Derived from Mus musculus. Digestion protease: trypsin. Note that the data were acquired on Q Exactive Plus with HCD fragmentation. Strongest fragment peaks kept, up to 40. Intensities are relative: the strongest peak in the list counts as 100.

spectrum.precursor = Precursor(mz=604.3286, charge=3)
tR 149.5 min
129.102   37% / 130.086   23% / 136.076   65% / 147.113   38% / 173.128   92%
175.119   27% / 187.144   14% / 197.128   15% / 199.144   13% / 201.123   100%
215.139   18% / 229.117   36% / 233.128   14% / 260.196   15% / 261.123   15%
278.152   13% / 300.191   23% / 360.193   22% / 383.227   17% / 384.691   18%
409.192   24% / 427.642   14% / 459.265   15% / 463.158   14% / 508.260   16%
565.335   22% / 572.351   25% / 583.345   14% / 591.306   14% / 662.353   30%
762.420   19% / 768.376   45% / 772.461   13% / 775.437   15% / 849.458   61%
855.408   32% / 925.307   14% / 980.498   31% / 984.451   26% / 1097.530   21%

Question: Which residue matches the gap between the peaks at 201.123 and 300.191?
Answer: Gap 99.068: valine (V), residue mass 99.068.

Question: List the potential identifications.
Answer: TVVVTTILESPYVMMK (99%)

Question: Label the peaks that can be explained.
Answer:
* 201.123 = b2
* 173.128 = a2
* 136.076 = imm. Y
* 768.376 = y6
* 147.113 = y1
* 129.102 = y1-H2O
* 855.408 = y7
* 984.451 = y8
* 409.192 = y3
* 130.086 = y1-NH3
* 300.191 = b3
* 360.193 = internal PYV
* 1097.530 = y9
* 384.691 = y6^2
* 215.139 = internal TI
* 508.260 = y4
* 197.128 = internal TI-H2O
* 261.123 = y2-NH3
* 583.345 = b6-H2O
* 187.144 = internal TI-CO
* 278.152 = y2
* 199.144 = internal VV

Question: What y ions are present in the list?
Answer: y1, y2, y3, y4, y6, y7, y8 and y9.

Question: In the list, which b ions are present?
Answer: b2 and b3.